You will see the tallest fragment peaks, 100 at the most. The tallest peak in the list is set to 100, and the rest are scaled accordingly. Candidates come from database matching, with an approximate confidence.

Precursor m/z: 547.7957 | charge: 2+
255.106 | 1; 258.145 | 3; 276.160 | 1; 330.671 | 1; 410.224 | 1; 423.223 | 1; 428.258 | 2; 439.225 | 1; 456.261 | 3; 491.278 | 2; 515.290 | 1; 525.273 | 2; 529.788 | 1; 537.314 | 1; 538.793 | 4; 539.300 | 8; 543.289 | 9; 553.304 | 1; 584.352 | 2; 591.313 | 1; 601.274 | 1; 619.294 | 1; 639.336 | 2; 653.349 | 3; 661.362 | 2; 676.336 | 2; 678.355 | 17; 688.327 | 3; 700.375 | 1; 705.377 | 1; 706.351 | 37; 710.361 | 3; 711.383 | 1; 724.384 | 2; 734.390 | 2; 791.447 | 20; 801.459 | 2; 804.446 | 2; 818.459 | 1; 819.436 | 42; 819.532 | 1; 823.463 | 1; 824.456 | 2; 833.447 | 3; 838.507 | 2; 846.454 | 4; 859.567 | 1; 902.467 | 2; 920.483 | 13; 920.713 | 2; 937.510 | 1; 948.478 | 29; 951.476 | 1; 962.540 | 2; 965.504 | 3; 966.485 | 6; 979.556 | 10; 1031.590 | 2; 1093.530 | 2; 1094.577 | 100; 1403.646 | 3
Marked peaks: b2-NH3 at 255.106 | y2-H2O at 258.145 | y2 at 276.160 | b7²⁺ at 410.224 | b4-NH3 at 439.225 | b4 at 456.261 | a5 at 515.290 | b5-H2O at 525.273 | precursor-H2O²⁺ at 538.793 | b5 at 543.289 | y5 at 639.336 | a6 at 678.355 | b6 at 706.351 | a7 at 791.447 | b7 at 819.436 | y7 at 823.463 | a8 at 920.483 | b8 at 948.478 | y8-NH3 at 962.540 | y8 at 979.556
Ranking:
1. DRLASYLEK [99%]
PTMs: none; Molecular formula: C48H79N13O16; Share of listed intensity explained: 52%; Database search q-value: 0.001; Neutral mass: 1093.577 Da; Order taken from the database: L3-A4

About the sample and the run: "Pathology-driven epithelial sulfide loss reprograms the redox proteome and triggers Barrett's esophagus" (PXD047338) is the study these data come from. Sample organism: Homo sapiens. Conditions of this sample: material: esophageal biopsy. Enzyme used for proteolysis: trypsin. Spectrometer: timsTOF Pro 2.